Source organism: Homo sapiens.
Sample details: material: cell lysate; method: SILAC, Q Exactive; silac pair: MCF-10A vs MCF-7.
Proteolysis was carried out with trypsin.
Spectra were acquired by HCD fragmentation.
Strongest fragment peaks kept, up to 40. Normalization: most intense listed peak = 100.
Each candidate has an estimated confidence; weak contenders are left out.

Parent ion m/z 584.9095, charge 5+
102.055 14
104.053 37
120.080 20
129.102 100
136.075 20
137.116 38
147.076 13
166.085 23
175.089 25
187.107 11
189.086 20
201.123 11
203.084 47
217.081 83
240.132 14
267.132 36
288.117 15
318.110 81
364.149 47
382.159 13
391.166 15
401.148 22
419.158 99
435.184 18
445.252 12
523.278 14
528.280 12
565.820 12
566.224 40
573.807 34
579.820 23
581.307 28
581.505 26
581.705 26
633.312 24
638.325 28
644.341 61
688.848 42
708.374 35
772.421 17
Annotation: {"y5": 633.312, "y7^2": 445.252, "y10^2": 573.807, "y11^2": 638.325, "y12^2": 688.848, "b6": 772.421, "b9^2": 523.278, "b10^2": 579.820, "b11^2": 644.341, "b12^2": 708.374, "precursor-17^5": 581.307, "int. TEG": 288.117, "immonium E": 102.055, "immonium M": 104.053, "precursor-17^5 isotope": 581.505, "precursor-17^5 2nd isotope": 581.705}
Candidate: RSSWRVVSSIEQKTEGAEKKQQMAR with an M+1 precursor
Confidence in the match: 90%
Other contenders: none
Cleavages seen: 10 of 24